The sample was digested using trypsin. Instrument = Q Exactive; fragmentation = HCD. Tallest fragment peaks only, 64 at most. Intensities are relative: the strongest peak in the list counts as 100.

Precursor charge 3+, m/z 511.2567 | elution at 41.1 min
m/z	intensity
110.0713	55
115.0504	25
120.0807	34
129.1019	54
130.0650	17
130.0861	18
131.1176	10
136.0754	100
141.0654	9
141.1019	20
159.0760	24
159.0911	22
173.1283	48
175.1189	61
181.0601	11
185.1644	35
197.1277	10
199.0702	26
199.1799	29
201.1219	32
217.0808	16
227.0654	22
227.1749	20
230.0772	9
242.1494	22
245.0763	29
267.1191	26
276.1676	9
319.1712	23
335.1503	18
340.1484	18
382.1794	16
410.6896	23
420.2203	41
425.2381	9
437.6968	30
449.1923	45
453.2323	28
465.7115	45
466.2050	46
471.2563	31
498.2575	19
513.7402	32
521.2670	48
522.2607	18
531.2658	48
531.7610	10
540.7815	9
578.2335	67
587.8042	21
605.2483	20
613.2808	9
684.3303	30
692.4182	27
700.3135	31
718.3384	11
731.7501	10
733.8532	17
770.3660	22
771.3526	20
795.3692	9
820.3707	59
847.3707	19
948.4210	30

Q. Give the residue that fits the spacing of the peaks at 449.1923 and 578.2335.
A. Difference 129.0412, in line with glutamate (E) (residue mass 129.0426).

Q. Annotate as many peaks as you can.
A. 175.1189 [y1+], 335.1503 [y2+], 449.1923 [y3+], 578.2335 [y4+], 820.3707 [y5+], 410.6896 [y5++], 948.4210 [y6+], 531.2658 [y7++], 587.8042 [y8++], 245.0763 [b2+], 465.7115 [y6-H2O++], 466.2050 [y6-NH3++], 522.2607 [y7-H2O++], 227.0654 [b2-H2O+], 340.1484 [b3-H2O+], 453.2323 [b4-H2O+], 217.0808 [a2+]

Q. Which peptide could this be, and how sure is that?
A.
1. EDLLLQK[+114.0429]ENC[+57.0215]R: confident, 99%